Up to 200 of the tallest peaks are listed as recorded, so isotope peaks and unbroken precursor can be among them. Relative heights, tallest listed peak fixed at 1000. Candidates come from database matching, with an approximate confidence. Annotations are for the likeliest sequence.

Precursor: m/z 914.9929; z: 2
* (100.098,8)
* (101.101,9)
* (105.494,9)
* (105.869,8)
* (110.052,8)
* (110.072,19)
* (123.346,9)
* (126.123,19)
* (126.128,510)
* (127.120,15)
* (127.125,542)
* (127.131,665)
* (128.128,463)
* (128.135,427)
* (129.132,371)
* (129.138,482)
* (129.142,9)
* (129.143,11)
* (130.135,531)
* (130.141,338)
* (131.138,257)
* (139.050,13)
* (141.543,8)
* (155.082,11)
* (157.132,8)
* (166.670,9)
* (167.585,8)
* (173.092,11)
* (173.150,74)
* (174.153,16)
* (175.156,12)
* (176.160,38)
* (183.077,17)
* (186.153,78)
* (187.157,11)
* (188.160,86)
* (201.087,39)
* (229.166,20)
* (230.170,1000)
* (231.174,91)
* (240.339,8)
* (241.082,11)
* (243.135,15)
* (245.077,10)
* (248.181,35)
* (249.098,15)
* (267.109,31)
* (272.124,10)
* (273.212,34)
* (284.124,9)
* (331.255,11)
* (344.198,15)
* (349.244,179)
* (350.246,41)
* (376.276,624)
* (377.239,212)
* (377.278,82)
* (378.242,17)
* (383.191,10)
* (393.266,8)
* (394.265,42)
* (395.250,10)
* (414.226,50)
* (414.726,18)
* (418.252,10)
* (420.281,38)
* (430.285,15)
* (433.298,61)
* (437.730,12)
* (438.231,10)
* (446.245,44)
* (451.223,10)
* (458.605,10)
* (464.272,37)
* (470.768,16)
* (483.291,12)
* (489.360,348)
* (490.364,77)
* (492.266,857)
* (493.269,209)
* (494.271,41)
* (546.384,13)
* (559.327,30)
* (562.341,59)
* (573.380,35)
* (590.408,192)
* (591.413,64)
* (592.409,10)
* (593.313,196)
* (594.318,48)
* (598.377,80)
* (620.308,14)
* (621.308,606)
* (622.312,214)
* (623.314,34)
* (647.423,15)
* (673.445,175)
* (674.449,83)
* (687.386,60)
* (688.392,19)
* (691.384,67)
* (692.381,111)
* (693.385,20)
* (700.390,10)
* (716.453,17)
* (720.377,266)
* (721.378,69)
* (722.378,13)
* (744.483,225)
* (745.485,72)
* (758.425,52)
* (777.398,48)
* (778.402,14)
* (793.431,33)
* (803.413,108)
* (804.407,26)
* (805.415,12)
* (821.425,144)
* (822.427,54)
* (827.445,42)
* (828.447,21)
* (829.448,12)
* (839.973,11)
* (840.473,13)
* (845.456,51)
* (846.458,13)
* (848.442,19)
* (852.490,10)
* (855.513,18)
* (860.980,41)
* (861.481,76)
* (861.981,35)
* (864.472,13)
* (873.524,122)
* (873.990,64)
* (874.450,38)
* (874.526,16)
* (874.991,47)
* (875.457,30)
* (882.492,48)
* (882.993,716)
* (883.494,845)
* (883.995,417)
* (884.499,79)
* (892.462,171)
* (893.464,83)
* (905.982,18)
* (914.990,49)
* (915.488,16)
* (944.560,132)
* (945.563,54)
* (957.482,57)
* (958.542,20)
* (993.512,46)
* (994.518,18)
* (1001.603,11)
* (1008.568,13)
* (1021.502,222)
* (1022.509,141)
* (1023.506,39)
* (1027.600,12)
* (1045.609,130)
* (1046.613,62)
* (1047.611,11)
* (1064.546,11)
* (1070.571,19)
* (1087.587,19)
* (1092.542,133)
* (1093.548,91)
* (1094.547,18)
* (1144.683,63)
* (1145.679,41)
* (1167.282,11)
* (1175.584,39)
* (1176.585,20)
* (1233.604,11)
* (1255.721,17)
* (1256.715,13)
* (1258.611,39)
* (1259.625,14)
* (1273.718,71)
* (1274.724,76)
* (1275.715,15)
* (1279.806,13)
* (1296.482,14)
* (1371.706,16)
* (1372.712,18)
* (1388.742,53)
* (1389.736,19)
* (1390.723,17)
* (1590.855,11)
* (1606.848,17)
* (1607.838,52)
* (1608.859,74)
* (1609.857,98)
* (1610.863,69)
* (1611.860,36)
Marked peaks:
mz,ion
376.276,y1 +K[TMT6plex]
489.360,y2 +L
590.408,y3 +T
1008.568,y7
377.239,b1 +[TMT6plex]-F
492.266,b2 +D
621.308,b3 +E
720.377,b4 +V
821.425,b5 +T
892.462,b6 +A
1021.502,b7 +E
1092.542,b8 +A
573.380,y3-NH3
673.445,y4-CH4SO
744.483,y5-CH4SO
873.524,y6-CH4SO
944.560,y7-CH4SO
1045.609,y8-CH4SO
1144.683,y9-CH4SO
1273.718,y10-CH4SO
1388.742,y11-CH4SO
803.413,b5-H2O
874.450,b6-H2O
1175.584,b9-CH4SO
349.244,a1
464.272,a2
593.313,a3
692.381,a4
793.431,a5
864.472,a6
993.512,a7
1064.546,a8
882.993,p-CH4SO++
905.982,p-H2O++
914.990,p++
155.082,int(TA-H2O)
173.092,int(TA)
183.077,int(AE-H2O)
201.087,int(AE)
245.077,int(DE)
272.124,int(AEA)
230.170,intact tag
126.123,tag reporter
126.128,tag reporter
127.120,tag reporter
127.125,tag reporter
127.131,tag reporter
128.128,tag reporter
128.135,tag reporter
129.132,tag reporter
129.138,tag reporter
129.142,tag reporter
129.143,tag reporter
130.135,tag reporter
130.141,tag reporter
131.138,tag reporter
231.174,intact tag isotope
350.246,a1 isotope
377.278,y1 isotope
378.242,b1 isotope
490.364,y2 isotope
493.269,b2 isotope
494.271,b2 2nd isotope
591.413,y3 isotope
594.318,a3 isotope
622.312,b3 isotope
623.314,b3 2nd isotope
674.449,y4-CH4SO isotope
693.385,a4 isotope
721.378,b4 isotope
722.378,b4 2nd isotope
745.485,y5-CH4SO isotope
822.427,b5 isotope
874.526,y6-CH4SO isotope
875.457,b6-H2O isotope
883.494,p-CH4SO++ isotope
883.995,p-CH4SO++ 2nd isotope
884.499,p-CH4SO++ 3rd isotope
893.464,b6 isotope
915.488,p++ isotope
945.563,y7-CH4SO isotope
994.518,a7 isotope
1022.509,b7 isotope
1023.506,b7 2nd isotope
1046.613,y8-CH4SO isotope
1047.611,y8-CH4SO 2nd isotope
1093.548,b8 isotope
1094.547,b8 2nd isotope
1145.679,y9-CH4SO isotope
1176.585,b9-CH4SO isotope
1274.724,y10-CH4SO isotope
1389.736,y11-CH4SO isotope
Sequence: [TMT6plex]-FDEVTAEAM[Oxidation]TLK[TMT6plex]
Reliability: firm, 99%
Calculated monoisotopic mass: 1827.9694 Da
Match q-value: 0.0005
Protein: Titin (Ttn, A2ASS6)
Residues the ladder does not order: none

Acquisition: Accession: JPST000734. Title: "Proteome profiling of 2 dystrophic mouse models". The sample analysed here came from Mus musculus. The peptides result from digestion with trypsin. Setup: Q Exactive, HCD.